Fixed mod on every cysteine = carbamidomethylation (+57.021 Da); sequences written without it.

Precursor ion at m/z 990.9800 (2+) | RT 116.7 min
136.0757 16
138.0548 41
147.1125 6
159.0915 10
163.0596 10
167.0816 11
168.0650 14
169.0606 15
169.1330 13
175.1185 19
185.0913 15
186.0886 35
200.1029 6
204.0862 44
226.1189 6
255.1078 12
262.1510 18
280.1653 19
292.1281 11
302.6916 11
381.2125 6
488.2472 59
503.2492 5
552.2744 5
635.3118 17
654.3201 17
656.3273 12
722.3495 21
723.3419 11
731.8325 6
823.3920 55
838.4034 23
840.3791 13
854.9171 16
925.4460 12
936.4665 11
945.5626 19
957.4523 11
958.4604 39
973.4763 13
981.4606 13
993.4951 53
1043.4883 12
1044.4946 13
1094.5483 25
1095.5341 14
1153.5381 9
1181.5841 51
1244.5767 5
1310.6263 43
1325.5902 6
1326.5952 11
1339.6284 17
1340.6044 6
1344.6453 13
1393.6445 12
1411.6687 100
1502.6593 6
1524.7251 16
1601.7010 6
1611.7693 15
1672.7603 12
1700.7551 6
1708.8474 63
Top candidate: NASPSITESTGITSFPESR - high
Backbone bonds with an ion: 16 of 18
From protein: Mucin-16 (MUC16, Q8WXI7)
Protein positions: 10232-10250
Stretches of unproven order: N1-A2, P16-E17
Fragment assignments:
ion	m/z
int SP-H2O	167.0816
b2-NH3	169.0606
y1	175.1185
int SP	185.0913
b2	186.0886
b3-H2O	255.1078
y2	262.1510
y4	488.2472
b6-H2O	552.2744
y5	635.3118
b7-NH3	654.3201
y6	722.3495
y7	823.3920
y16^2+	854.9171
y18-NH3^2+	925.4460
y8	936.4665
y9	993.4951
y10	1094.5483
y11	1181.5841
y12	1310.6263
y13-H2O	1393.6445
y13	1411.6687
y14	1524.7251
y15	1611.7693
y16	1708.8474

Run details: Sample source (organism): Homo sapiens. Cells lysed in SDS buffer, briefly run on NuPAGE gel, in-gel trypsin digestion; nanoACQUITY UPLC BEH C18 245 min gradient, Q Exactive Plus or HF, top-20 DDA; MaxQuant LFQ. The method of fragmentation was HCD.